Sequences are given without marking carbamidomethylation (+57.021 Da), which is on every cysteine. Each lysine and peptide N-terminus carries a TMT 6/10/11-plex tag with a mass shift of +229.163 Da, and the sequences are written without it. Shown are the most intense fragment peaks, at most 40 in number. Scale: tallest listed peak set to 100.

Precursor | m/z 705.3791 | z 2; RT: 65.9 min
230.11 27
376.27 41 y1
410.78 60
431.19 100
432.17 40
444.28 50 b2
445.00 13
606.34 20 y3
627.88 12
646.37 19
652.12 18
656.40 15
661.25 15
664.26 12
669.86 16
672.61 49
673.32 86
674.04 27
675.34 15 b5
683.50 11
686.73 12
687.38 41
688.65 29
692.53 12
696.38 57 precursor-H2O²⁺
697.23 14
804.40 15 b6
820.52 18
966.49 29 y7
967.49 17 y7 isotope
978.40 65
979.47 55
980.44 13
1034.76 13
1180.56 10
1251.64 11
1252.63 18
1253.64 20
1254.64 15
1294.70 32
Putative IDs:
1. VDSSGETEK (fairly confident, 95%)
Modified residues: only the fixed ones | Chemical formula: C53[13C]8H102N12[15N]2O23 | Calculated mass: 1408.7451 Da | Explained intensity: 21% | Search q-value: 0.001 | Source protein: Probable E3 ubiquitin-protein ligase HERC1 (HERC1, Q15751) | Protein positions: 1879-1887 | Protein's organism: Homo sapiens | Residues whose order the peaks leave open: V1-D2, S3-G5, T7-E8

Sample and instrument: Source organism: Homo sapiens. Peptides were produced with trypsin as the protease. Fragment spectra were generated by CID and measured on Orbitrap Fusion. Fragment m/z values are accurate only to about 0.5.